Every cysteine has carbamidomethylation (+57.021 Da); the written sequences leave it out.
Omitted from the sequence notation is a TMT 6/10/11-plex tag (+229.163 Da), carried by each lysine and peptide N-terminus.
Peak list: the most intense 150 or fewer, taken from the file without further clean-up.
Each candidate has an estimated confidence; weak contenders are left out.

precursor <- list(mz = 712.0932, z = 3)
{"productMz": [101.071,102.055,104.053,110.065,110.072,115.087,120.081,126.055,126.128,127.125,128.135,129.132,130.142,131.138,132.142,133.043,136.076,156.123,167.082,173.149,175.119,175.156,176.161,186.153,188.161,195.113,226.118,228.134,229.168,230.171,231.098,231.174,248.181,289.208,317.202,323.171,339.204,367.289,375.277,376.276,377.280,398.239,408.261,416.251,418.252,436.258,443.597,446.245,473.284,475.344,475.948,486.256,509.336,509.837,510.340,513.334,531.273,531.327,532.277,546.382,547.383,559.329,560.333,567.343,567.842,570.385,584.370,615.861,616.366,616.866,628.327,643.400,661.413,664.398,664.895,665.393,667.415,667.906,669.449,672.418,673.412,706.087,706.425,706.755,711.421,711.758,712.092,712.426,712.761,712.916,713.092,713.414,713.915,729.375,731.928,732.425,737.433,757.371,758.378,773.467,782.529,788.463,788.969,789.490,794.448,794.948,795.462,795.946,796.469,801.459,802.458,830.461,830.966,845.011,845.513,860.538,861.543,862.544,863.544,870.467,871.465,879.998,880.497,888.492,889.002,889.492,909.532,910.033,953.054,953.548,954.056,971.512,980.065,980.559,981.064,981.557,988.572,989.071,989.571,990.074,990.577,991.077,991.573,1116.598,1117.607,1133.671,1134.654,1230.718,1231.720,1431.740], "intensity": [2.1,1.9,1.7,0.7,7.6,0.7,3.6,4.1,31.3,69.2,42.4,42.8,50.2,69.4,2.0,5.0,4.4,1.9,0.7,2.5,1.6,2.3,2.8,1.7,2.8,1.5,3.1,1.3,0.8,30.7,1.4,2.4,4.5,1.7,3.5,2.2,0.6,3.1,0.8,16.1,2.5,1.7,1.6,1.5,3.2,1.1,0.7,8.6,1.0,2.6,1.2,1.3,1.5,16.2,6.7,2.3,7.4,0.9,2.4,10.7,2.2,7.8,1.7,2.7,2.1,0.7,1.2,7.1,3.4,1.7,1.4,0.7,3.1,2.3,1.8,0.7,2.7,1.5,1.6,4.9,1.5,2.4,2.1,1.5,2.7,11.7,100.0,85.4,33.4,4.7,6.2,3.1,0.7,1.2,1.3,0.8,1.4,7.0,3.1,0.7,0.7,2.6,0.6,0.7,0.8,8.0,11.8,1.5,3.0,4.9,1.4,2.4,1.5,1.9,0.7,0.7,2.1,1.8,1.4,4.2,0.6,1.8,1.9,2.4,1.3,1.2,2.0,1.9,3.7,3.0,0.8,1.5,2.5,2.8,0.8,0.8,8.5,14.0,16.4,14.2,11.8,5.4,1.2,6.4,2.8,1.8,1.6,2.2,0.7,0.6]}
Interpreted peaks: 376.276 y1 +K | 475.344 y2 +V | 546.382 y3 +A | 661.413 y4 +D | 509.837 y5++ +K | 567.343 y6++ +D | 667.415 y8++ +SL | 731.928 y9++ +E | 788.463 y10++ +L | 845.011 y11++ +L | 909.532 y12++ +E | 317.202 b1 +S | 446.245 b2 +E | 559.329 b3 +L | 672.418 b4 +L | 801.459 b5 +E | 888.492 b6 +S | 1116.598 b8 +LD | 737.433 b9++ +K | 794.948 b10++ +D | 830.461 b11++ +A | 879.998 b12++ +V | 643.400 y4-H2O | 870.467 b6-H2O | 289.208 a1 | 418.252 a2 | 531.327 a3 | 706.087 precursor-H2O+++ | 712.092 precursor+++ | 673.412 internal-SLDK | 102.055 immonium E | 230.171 tag ion | 126.128 reporter ion | 127.125 reporter ion | 128.135 reporter ion | 129.132 reporter ion | 130.142 reporter ion | 131.138 reporter ion | 132.142 reporter ion iso1 | 231.174 tag ion iso1 | 377.280 y1 iso1 | 510.340 y5++ iso1 | 547.383 y3 iso1 | 560.333 b3 iso1 | 567.842 y6++ iso1 | 706.425 precursor-H2O+++ iso1 | 706.755 precursor-H2O+++ iso2 | 712.426 precursor+++ iso1 | 712.761 precursor+++ iso2 | 713.092 precursor+++ iso3 | 732.425 y9++ iso1 | 788.969 y10++ iso1 | 802.458 b5 iso1 | 830.966 b11++ iso1 | 845.513 y11++ iso1 | 871.465 b6-H2O iso1 | 880.497 b12++ iso1 | 889.492 b6 iso1 | 910.033 y12++ iso1 | 1117.607 b8 iso1
Plausible peptides:
#1 SELLESLDKDAVK: 99%
PTMs: only the fixed ones
Calculated monoisotopic mass: 2133.2501 Da
Precursor mass error: +3.6 ppm
Cleavages seen: 12 of 12
Species: Felis catus
Neutral mass: 2133.258 Da

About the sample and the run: The sample under study is from Felis catus. Sample conditions: material: serum. Peptides were produced with trypsin as the protease. For these measurements the instrument was Q Exactive.